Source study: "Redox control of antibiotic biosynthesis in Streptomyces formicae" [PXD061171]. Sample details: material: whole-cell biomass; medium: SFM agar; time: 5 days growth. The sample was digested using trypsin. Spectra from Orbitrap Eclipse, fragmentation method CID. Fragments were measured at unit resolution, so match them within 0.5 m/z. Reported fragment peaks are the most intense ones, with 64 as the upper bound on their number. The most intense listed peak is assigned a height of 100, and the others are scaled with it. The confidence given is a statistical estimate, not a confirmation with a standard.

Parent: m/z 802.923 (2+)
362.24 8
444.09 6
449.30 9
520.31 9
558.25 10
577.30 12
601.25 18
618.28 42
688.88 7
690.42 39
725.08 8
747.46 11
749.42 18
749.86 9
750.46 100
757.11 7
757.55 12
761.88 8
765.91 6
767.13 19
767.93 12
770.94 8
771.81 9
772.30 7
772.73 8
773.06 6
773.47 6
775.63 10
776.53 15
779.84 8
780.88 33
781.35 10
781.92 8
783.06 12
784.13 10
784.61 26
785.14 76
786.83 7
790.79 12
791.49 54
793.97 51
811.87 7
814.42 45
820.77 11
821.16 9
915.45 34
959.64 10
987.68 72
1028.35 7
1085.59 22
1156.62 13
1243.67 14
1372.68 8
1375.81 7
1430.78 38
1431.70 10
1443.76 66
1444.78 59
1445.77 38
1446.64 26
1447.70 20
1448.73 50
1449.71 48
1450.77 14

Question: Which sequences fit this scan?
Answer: [TMTpro]-GSAGLTPVPC[Carbamidomethyl]ADR
P(correct): 99%

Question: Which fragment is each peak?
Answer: 618.28 -> y5 | 814.42 -> y7 | 915.45 -> y8 | 1085.59 -> y10 | 1156.62 -> y11 | 1243.67 -> y12 | 362.24 -> b1 | 449.30 -> b2 | 520.31 -> b3 | 577.30 -> b4 | 690.42 -> b5 | 791.49 -> b6 | 987.68 -> b8 | 1430.78 -> b12 | 601.25 -> y5-17 | 959.64 -> a8 | 793.97 -> precursor-18^2+ | 1431.70 -> b12 iso1

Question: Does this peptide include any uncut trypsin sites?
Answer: There are none.